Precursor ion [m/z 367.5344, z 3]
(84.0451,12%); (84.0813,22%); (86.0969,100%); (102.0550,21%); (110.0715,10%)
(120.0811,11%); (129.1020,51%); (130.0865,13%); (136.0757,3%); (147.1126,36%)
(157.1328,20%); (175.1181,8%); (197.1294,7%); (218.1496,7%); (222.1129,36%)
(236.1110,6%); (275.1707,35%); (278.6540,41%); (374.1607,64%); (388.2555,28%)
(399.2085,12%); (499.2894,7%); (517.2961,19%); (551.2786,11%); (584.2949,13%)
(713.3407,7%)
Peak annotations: 84.0451: imm(E-H2O), 84.0813: imm(K-NH3), 86.0969: imm(L/I), 102.0550: imm(E), 129.1020: y1-H2O, 130.0865: y1-NH3, 147.1126: y1, 218.1496: y2, 236.1110: b4^2, 275.1707: y3, 374.1607: b3, 388.2555: y4, 499.2894: y5-H2O, 517.2961: y5, 584.2949: b5, 713.3407: b6
Candidate: C[+57.0215]RGPLELGAK (prob. 99%)
Modified residues: carbamidomethylation on C1
Chemical formula: C46H81N15O14S
Calculated monoisotopic mass: 1099.5808 Da
Precursor error: +0.5 ppm
Intensity explained: 74%
Organism: Pseudomonas putida
Observed mass: 1099.581 Da
Residues whose order the peaks leave open: C1-G3

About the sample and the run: Origin (species): Pseudomonas putida KT2440. Experimental condition: strain: PaW85 (KT2440 isogenic); material: whole cells; genotype: rluA deletion; medium: M9 glucose + casamino acids; time: mid-log phase. Enzymatic digestion was performed using trypsin. Measurements were performed with LTQ Orbitrap XL as the instrument.